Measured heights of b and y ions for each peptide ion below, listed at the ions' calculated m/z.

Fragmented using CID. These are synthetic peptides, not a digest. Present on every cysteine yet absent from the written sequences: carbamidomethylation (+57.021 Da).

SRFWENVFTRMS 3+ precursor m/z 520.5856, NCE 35
> 460.225 [1000] b7++
> 641.308 [969] y5+
> 494.239 [865] y4+
> 321.157 [287] y5++
> 662.333 [206] b10++
> 919.442 [167] b7+
> 727.854 [157] b11++
> 393.191 [117] y3+
> 820.374 [113] b6+
> 410.690 [104] b6++
> 370.692 [99] y6++
> 584.283 [78] b9++
> 533.759 [63] b8++
> 706.331 [60] b5+
> 391.209 [55] b3+
> 427.713 [54] y7++
> 740.376 [51] y6+
> 577.288 [45] b4+
> 237.090 [39] y2+
> 353.669 [31] b5++
> 854.419 [29] y7+
> 244.140 [28] b2+
> 197.099 [21] y3++
> 585.274 [19] y9++
> 983.461 [10] y8+
> 289.148 [6] b4++
> 196.108 [6] b3++

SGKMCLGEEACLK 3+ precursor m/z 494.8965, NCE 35
> 620.307 [1000] y5+
> 806.371 [529] y7+
> 432.191 [433] b8++
> 677.311 [347] b6+
> 749.350 [327] y6+
> 403.689 [288] y7++
> 404.196 [288] b4+
> 339.159 [267] b6++
> 564.227 [222] b5+
> 420.228 [218] y3+
> 367.670 [214] b7++
> 669.814 [202] y11++
> 260.197 [171] y2+
> 734.332 [156] b7+
> 460.231 [145] y8++
> 698.325 [128] y12++
> 668.788 [122] b12++
> 375.179 [118] y6++
> 532.231 [112] b10++
> 273.156 [109] b3+
> 863.375 [108] b8+
> 605.767 [101] y10++
> 491.265 [76] y4+
> 282.617 [60] b5++
> 612.246 [51] b11++
> 310.657 [49] y5++
> 147.113 [48] y1+
> 540.247 [42] y9++
> 246.136 [22] y4++
> 919.455 [18] y8+
> 145.061 [11] b2+
> 992.418 [1] b9+

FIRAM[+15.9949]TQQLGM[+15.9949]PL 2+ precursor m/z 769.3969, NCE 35
> 1309.639 [1000] b11+
> 655.323 [289] b11++
> 1105.582 [278] b9+
> 229.155 [202] y2+
> 992.498 [166] b8+
> 864.440 [121] b7+
> 1162.604 [78] b10+
> 1121.533 [76] y10+
> 417.261 [69] b3+
> 674.354 [68] y6+
> 546.296 [64] y5+
> 635.333 [55] b5+
> 703.850 [53] b12++
> 581.805 [49] b10++
> 903.460 [46] y8+
> 736.381 [44] b6+
> 433.212 [41] y4+
> 376.190 [31] y3+
> 639.321 [27] y11++
> 802.413 [24] y7+
> 1050.496 [23] y9+
> 1277.634 [14] y11+
> 488.298 [14] b4+
> 695.863 [9] y12++
> 553.295 [7] b9++
> 261.160 [1] b2+
> 496.753 [1] b8++
> 1406.692 [1] b12+

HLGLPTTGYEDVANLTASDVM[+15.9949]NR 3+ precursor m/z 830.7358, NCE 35
> 791.399 [1000] b15++
> 737.325 [903] y6+
> 909.409 [889] y8+
> 808.362 [733] y7+
> 920.957 [583] b18++
> 877.441 [583] b17++
> 650.293 [490] y5+
> 1028.005 [391] b20++
> 1101.523 [322] b21++
> 978.471 [266] b19++
> 535.266 [221] y4+
> 535.269 [221] b10++
> 436.197 [207] y3+
> 677.836 [203] b13++
> 777.425 [198] b8+
> 841.923 [181] b16++
> 1022.494 [161] y9+
> 734.857 [156] b14++
> 642.317 [151] b12++
> 1136.536 [124] y10+
> 720.404 [120] b7+
> 1283.627 [97] b12+
> 1158.544 [96] b22++
> 1354.664 [95] b13+
> 885.902 [84] y16++
> 421.256 [77] b4+
> 1207.574 [74] y11+
> 604.290 [68] y11++
> 511.750 [65] y9++
> 711.338 [64] y13++
> 1120.529 [58] y21++
> 653.825 [55] y12++
> 1184.558 [54] b11+
> 940.489 [53] b9+
> 1069.531 [47] b10+
> 592.783 [46] b11++
> 619.356 [45] b6+
> 568.772 [42] y10++
> 289.162 [42] y2+
> 986.949 [40] y18++
> 1468.707 [35] b14+
> 455.208 [26] y8++
> 470.748 [23] b9++
> 251.150 [21] b2+
> 389.216 [20] b8++
> 1581.791 [19] b15+
> 310.182 [17] b6++
> 518.309 [15] b5+
> 308.172 [12] b3+
> 1177.071 [9] y22++
> 268.136 [9] y4++
> 1421.669 [8] y13+
> 857.391 [7] y15++
> 936.426 [7] y17++
> 1753.875 [6] b17+
> 1306.642 [6] y12+
> 1682.838 [6] b16+
> 1092.018 [5] y20++
> 1840.908 [4] b18+
> 1550.712 [3] y14+

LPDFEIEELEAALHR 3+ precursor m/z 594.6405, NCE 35
> 834.915 [1000] y14++
> 786.389 [903] y13++
> 728.875 [246] y12++
> 567.336 [241] y5+
> 496.299 [177] y4+
> 973.451 [157] b8+
> 696.379 [155] y6+
> 425.262 [128] y3+
> 655.341 [117] y11++
> 312.178 [84] y2+
> 804.401 [72] b14++
> 715.366 [47] b6+
> 844.409 [44] b7+
> 1086.535 [44] b9+
> 534.278 [41] y9++
> 405.235 [40] y7++
> 602.282 [37] b5+
> 809.463 [34] y7+
> 284.172 [33] y5++
> 1215.578 [33] b10+
> 211.144 [33] b2+
> 469.756 [32] y8++
> 213.135 [30] y3++
> 326.171 [23] b3+
> 348.693 [19] y6++
> 938.505 [18] y8+
> 175.119 [16] y1+
> 1067.548 [16] y9+
> 473.239 [15] b4+
> 1357.652 [10] b12+
> 1286.615 [9] b11+
> 248.653 [6] y4++
> 1180.632 [6] y10+
> 1470.736 [4] b13+
> 1309.675 [1] y11+
> 1456.743 [1] y12+

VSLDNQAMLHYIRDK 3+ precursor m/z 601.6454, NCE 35
> 808.914 [1000] y13++
> 852.430 [640] y14++
> 752.372 [440] y12++
> 694.859 [154] y11++
> 573.808 [48] y9++
> 187.108 [30] b2+
> 637.837 [25] y10++
> 828.912 [24] b14++
> 538.289 [22] y8++
> 472.769 [18] y7++
> 555.274 [14] b10++
> 415.219 [13] b4+
> 416.227 [11] y6++
> 771.398 [10] b13++
> 657.320 [7] b6+
> 531.325 [7] y4+
> 831.447 [7] y6+
> 300.192 [6] b3+
> 859.398 [5] b8+
> 728.357 [4] b7+
> 972.482 [4] b9+
> 636.806 [4] b11++
> 418.241 [3] y3+
> 1109.541 [2] b10+
> 347.698 [2] y5++
> 1075.572 [1] y8+
> 262.140 [1] y2+
> 266.166 [1] y4++
> 1146.609 [1] y9+
> 944.531 [1] y7+

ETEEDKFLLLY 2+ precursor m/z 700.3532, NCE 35
> 609.816 [1000] b10++
> 1105.541 [750] b9+
> 553.274 [400] b9++
> 295.165 [310] y2+
> 992.457 [146] b8+
> 1218.625 [124] b10+
> 604.210 [77] b5+
> 408.249 [73] y3+
> 911.524 [56] y7+
> 668.402 [50] y5+
> 796.497 [45] y6+
> 1169.609 [44] y9+
> 585.308 [42] y9++
> 732.305 [38] b6+
> 879.373 [30] b7+
> 1040.566 [29] y8+
> 489.183 [28] b4+
> 521.333 [23] y4+
> 496.732 [20] b8++
> 231.098 [15] b2+
> 360.140 [15] b3+
> 635.832 [10] y10++
> 440.190 [4] b7++
> 398.752 [3] y6++
> 1270.656 [1] y10+
> 456.265 [1] y7++

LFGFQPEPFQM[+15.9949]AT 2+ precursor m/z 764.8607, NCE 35
> 936.413 [1000] y8+
> 593.308 [824] b5+
> 710.318 [811] y6+
> 819.404 [706] b7+
> 1064.472 [221] y9+
> 1191.583 [141] b10+
> 1063.525 [115] b9+
> 690.361 [89] b6+
> 465.250 [80] b4+
> 1338.619 [79] b11+
> 466.197 [66] y4+
> 839.360 [43] y7+
> 338.138 [35] y3+
> 318.181 [23] b3+
> 916.456 [20] b8+
> 261.160 [14] b2+
> 613.265 [14] y5+
> 1211.540 [7] y10+
> 1409.656 [7] b12+
> 1268.562 [6] y11+

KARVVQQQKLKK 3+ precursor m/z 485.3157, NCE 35
> 654.417 [1000] b11++
> 405.751 [921] b7++
> 469.780 [209] b8++
> 533.828 [105] b9++
> 341.722 [68] b6++
> 682.436 [63] b6+
> 388.292 [60] y3+
> 455.309 [30] b4+
> 516.387 [26] y4+
> 810.494 [26] b7+
> 1066.648 [24] b9+
> 772.504 [15] y6+
> 275.208 [14] y2+
> 147.113 [12] y1+
> 554.377 [12] b5+

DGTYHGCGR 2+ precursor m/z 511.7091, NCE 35
> 454.196 [1000] y8++
> 449.193 [515] y4+
> 586.251 [376] y5+
> 574.226 [169] b5+
> 293.629 [165] y5++
> 375.161 [155] y6++
> 749.315 [155] y6+
> 425.685 [101] y7++
> 274.103 [90] b3+
> 392.171 [76] y3+
> 791.278 [70] b7+
> 396.142 [32] b7++
> 631.247 [28] b6+
> 437.167 [18] b4+
> 232.140 [17] y2+
> 848.299 [15] b8+
> 850.362 [11] y7+
> 175.119 [10] y1+
> 173.056 [6] b2+
> 225.100 [2] y4++
> 287.616 [1] b5++